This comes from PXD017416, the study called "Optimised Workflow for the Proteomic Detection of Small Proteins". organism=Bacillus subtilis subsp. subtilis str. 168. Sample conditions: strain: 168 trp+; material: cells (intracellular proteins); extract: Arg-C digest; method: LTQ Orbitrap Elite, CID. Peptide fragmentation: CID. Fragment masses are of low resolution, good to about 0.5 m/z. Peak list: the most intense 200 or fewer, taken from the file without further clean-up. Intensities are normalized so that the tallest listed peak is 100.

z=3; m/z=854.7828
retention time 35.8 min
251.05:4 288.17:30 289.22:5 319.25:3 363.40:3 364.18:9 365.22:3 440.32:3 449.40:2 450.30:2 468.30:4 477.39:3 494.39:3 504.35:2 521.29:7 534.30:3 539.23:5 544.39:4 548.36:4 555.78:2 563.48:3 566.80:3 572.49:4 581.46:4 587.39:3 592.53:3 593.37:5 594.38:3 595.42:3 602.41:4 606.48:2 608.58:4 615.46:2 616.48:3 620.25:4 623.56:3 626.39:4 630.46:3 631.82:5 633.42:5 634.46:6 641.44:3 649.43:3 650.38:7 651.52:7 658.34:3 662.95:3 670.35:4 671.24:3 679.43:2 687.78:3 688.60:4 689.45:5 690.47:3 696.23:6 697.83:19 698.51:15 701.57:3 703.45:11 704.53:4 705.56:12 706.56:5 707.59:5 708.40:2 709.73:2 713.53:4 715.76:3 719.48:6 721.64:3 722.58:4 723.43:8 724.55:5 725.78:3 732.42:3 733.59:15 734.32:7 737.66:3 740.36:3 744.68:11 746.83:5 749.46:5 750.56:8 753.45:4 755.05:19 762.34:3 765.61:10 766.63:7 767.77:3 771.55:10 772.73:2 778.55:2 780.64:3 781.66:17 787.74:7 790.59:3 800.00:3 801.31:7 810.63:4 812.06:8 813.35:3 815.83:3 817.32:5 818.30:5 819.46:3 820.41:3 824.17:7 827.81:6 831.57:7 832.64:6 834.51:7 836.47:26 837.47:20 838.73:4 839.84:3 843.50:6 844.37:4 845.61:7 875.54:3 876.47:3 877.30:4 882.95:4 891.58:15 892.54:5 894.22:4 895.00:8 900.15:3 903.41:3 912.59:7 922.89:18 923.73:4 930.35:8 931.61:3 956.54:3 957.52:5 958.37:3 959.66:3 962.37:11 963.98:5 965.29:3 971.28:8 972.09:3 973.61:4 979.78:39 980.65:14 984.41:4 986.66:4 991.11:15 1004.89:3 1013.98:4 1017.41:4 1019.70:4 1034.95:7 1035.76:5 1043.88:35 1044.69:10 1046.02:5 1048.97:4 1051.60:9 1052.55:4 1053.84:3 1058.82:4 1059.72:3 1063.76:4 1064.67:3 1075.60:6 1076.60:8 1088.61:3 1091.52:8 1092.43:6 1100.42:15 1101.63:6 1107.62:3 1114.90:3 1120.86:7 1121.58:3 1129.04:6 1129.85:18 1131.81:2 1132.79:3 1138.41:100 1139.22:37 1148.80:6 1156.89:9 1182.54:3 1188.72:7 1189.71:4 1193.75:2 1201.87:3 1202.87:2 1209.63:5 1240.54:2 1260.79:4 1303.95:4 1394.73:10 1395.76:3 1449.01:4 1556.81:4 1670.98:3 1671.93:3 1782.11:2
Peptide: SYLIKNGWILNENGEKTQADIR
How sure: secure, 99%
Other contenders: n/a
Precursor error: +1.1 ppm; Share of listed intensity explained: 27%; Bonds covered: 11 of 21; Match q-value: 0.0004; Source protein: Dihydroorotase (pyrC, P25995); Order not shown by the fragments: S1-Y2, G7-W8, N11-N13, G14-K16, T17-D20, I21-R22
What each peak is: 1138.41 [b20(2+)]; 979.78 [y17(2+)]; 1043.88 [y18(2+)]; 288.17 [y2]; 922.89 [y16(2+)]; 1100.42 [y19(2+)]; 962.37 [b8]; 703.45 [y6]; 744.68 [y13(2+)]; 771.55 [y20(3+)]; 1156.89 [y20(2+)]; 364.18 [b3]; 930.35 [b16(2+)]; 1188.72 [b10]; 1075.60 [b9]; 719.48 [b6]; 704.53 [y6 13C]; 1189.71 [b10 13C]; 251.05 [b2]; 1017.41 [y9]; 365.22 [b3 13C]; 477.39 [b4]